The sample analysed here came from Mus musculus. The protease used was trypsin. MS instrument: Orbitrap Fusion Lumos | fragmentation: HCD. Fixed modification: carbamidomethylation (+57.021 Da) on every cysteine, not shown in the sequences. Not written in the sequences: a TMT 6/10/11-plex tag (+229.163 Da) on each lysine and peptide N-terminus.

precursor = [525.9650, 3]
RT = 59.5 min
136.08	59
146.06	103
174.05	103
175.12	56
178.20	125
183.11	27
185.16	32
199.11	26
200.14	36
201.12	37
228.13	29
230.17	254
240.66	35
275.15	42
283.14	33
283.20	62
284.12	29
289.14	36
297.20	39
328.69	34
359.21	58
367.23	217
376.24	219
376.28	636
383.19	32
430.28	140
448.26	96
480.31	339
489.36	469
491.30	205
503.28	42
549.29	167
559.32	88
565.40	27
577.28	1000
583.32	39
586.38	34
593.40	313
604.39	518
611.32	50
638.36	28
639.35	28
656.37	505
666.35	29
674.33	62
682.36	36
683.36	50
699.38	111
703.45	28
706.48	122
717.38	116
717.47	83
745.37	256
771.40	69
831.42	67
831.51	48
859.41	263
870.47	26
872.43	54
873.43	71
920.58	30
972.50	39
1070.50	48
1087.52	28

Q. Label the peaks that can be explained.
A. 376.28: y1 +K, 489.36: y2 +L, 604.39: y3 +D, 717.47: y4 +L, 831.51: y5 +N, 359.21: b1 +E, 577.28: b2 +W[Dioxidation], 674.33: b3 +P, 745.37: b4 +A, 859.41: b5 +N, 972.50: b6 +L, 1087.52: b7 +D, 586.38: y3-H2O, 491.30: y7-H2O(2+), 1070.50: b7-NH3, 549.29: a2, 717.38: a4, 831.42: a5, 200.14: internal NL-CO, 228.13: internal NL, 283.14: internal PAN, 230.17: cleaved tag

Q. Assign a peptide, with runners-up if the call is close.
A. EW[Dioxidation]PANLDLK [90%]

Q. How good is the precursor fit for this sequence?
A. Theoretical m/z = 525.9643, thus error = +1.4 ppm.

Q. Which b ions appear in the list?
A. b1, b2, b3, b4, b5, b6 and b7.

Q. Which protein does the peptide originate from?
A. Carbamoyl-phosphate synthase [ammonia], mitochondrial (Cps1, Q8C196), residues 832 to 840.